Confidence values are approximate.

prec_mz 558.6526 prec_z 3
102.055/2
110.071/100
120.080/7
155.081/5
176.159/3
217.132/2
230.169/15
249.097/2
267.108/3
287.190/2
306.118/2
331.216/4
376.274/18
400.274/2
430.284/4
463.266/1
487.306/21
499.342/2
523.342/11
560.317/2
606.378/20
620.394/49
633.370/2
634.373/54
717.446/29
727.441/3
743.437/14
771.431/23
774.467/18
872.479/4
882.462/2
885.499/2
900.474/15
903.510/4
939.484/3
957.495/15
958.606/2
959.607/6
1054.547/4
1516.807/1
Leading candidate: [TMT6plex]-TVGFHEGPPFK[TMT6plex]
Assignment confidence: secure
Modified residues: a TMT 6/10/11-plex tag on the N-terminus and a TMT 6/10/11-plex tag on K11 | Molecular formula: C74[13C]8H122N16[15N]2O19 | Theoretical neutral mass: 1672.9343 Da | Explained intensity: 94% | Backbone bonds with an ion: 10 of 10 | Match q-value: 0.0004 | Source protein: Actin-interacting protein 1 (NEMVEDRAFT_v1g164461, A7RZB4) | Taxon: Nematostella vectensis | Precursor neutral mass: 1672.936 Da
Explained peaks: 102.055 [imm(E)], 110.071 [imm(H)], 120.080 [imm(F)], 155.081 [int. GP], 230.169 [cleaved tag], 249.097 [int. HE-H2O], 267.108 [int. HE], 331.216 [b1], 376.274 [y1], 430.284 [b2], 487.306 [b3], 523.342 [y2], 606.378 [a4], 620.394 [y3], 634.373 [b4], 717.446 [y4], 743.437 [a5], 771.431 [b5], 774.467 [y5], 872.479 [a6], 882.462 [b6-H2O], 885.499 [y6-H2O], 900.474 [b6], 903.510 [y6], 939.484 [b7-H2O], 957.495 [b7], 1054.547 [b8]

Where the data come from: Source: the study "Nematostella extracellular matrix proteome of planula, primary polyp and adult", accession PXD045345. The sample was prepared from Nematostella vectensis. Enzymatic digestion was performed using trypsin. Data acquired on Q Exactive.